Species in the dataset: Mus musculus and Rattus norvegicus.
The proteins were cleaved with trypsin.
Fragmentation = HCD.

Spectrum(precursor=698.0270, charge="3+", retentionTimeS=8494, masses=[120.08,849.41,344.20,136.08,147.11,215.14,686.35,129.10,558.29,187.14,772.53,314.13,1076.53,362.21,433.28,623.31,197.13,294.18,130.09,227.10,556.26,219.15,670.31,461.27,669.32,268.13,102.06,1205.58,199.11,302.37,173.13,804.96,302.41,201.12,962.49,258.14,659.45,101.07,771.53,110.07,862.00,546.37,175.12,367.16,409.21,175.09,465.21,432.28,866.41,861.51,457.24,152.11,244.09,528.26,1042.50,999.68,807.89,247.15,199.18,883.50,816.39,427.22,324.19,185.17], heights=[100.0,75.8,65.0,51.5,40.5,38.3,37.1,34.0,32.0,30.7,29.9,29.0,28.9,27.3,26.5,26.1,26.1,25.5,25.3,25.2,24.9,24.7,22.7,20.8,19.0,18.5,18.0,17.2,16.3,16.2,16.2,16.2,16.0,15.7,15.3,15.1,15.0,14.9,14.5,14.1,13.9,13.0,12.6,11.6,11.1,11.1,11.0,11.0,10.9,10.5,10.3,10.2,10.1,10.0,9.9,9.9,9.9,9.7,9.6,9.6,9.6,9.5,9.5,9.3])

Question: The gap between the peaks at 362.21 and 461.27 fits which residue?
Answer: gap=99.06; residue=valine (V); residue mass=99.07

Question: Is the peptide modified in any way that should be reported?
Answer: No reportable modification.

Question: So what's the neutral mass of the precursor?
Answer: The expression (m/z − 1.00728) × 3 evaluates to 2091.059 Da.

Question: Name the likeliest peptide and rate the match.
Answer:
#1 LTFVPESLENLYQTYFK (98%)

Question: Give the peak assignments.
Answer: 101.07 [imm. Q] | 102.06 [imm. E] | 120.08 [imm. F] | 129.10 [y1-18] | 130.09 [y1-17] | 136.08 [imm. Y] | 147.11 [y1] | 173.13 [internal-SL-28] | 187.14 [a2] | 197.13 [b2-18] | 199.11 [internal-PE-28] | 201.12 [internal-SL] | 215.14 [b2] | 219.15 [internal-FV-28] | 227.10 [internal-PE] | 244.09 [internal-EN] | 247.15 [internal-FV] | 294.18 [y2] | 314.13 [internal-PES] | 344.20 [b3-18] | 362.21 [b3] | 427.22 [internal-PESL] | 433.28 [a4] | 457.24 [y3] | 461.27 [b4] | 556.26 [internal-PESLE] | 558.29 [y4] | 669.32 [y5-17] | 670.31 [internal-PESLEN] | 686.35 [y5] | 807.89 [y13-17(2+)] | 816.39 [y13(2+)] | 849.41 [y6] | 962.49 [y7] | 1076.53 [y8] | 1205.58 [y9]

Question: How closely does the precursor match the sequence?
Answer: Theoretical m/z 698.0261; mass error +1.3 ppm.